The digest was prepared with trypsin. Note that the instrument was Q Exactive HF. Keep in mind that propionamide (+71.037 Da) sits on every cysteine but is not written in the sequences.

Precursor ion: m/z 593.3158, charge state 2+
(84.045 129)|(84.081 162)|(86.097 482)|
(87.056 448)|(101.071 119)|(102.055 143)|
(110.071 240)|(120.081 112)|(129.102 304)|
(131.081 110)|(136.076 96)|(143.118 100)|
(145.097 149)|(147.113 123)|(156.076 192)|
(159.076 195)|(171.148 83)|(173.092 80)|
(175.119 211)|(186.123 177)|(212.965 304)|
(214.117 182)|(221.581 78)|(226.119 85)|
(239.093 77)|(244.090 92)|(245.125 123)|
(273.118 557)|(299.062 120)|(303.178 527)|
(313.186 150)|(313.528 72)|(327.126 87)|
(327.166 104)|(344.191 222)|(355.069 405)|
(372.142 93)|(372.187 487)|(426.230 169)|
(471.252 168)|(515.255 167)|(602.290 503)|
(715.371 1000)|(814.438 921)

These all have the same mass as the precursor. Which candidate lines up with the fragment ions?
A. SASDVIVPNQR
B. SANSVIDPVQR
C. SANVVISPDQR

Candidate C. Matched b and y ions by option: 3 for A, 4 for B and 10 for C.

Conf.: very strong
Fragment annotation:
Imm-Q-NH3 84.05
Imm-L/I 86.10
Imm-N 87.06
Imm-Q 101.07
a(2)+ 131.08
b(2)+ 159.08
y(1)+ 175.12
internal NV-CO 186.12
internal NV 214.12
internal DQ 244.09
a(3)+ 245.13
b(3)+ 273.12
y(2)+ 303.18
internal NVV 313.19
a(4)+ 344.19
b(4)+ 372.19
b(5)+ 471.25
y(4)+ 515.26
y(5)+ 602.29
y(6)+ 715.37
y(7)+ 814.44